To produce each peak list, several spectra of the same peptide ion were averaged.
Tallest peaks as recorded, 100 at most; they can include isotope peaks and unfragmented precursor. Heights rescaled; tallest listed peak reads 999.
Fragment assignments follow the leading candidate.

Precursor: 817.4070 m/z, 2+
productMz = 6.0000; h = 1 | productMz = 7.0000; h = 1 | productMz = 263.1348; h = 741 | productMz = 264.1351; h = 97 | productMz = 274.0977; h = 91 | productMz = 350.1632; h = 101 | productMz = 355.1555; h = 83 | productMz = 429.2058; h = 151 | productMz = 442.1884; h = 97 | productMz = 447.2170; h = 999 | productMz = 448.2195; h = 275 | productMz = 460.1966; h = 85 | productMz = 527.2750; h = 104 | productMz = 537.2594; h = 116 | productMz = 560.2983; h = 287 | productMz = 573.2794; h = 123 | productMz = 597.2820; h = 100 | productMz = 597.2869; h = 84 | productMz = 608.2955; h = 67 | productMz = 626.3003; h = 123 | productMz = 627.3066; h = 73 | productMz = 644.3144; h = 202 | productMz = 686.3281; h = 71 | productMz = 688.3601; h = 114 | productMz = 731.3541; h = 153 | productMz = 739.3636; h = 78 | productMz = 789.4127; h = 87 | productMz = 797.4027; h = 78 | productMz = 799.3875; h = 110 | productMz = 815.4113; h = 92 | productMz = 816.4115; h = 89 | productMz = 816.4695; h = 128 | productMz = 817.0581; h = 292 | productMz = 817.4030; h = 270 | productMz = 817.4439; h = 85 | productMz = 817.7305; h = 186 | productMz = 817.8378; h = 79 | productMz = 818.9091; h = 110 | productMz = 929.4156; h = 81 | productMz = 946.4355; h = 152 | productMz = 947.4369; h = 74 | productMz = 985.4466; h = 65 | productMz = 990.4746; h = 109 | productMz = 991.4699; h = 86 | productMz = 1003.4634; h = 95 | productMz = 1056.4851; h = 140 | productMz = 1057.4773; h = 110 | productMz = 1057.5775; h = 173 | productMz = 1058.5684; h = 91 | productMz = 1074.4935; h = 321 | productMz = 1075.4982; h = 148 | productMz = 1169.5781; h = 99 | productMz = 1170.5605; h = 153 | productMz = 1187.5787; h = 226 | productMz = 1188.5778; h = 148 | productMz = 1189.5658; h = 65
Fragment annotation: [(263.13, "y2 +PF"), (350.16, "y3 +S"), (447.22, "y4 +P"), (560.30, "y5 +L"), (688.36, "y7 +GA"), (789.41, "y8 +T"), (990.47, "y10 +SN"), (274.10, "b3 +DGT"), (460.20, "b5 +VS"), (573.28, "b6 +L"), (644.31, "b7 +A"), (731.35, "b8 +S"), (946.44, "b10 +NT"), (1003.46, "b11 +G"), (1074.49, "b12 +A"), (1187.58, "b13 +L"), (429.21, "y4-H2O"), (355.16, "b4-H2O"), (442.19, "b5-H2O"), (626.30, "b7-H2O"), (929.42, "b10-NH3"), (985.45, "b11-H2O"), (1056.49, "b12-H2O"), (1169.58, "b13-H2O"), (1170.56, "b13-NH3"), (817.40, "parent++"), (264.14, "y2 isotope"), (448.22, "y4 isotope"), (627.31, "b7-H2O isotope"), (947.44, "b10 isotope"), (991.47, "y10 isotope"), (1057.48, "b12-H2O isotope"), (1075.50, "b12 isotope"), (1188.58, "b13 isotope"), (1189.57, "b13 2nd isotope")]
Ranked matches:
1. DGTVSLASNTGALPSPF - confident
Modifications: none | Monoisotopic mass: 1632.7995 Da | Explained intensity: 74% | Cleavages seen: 12 of 16

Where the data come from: Species: Zea mays. Fragmentation mode: CID.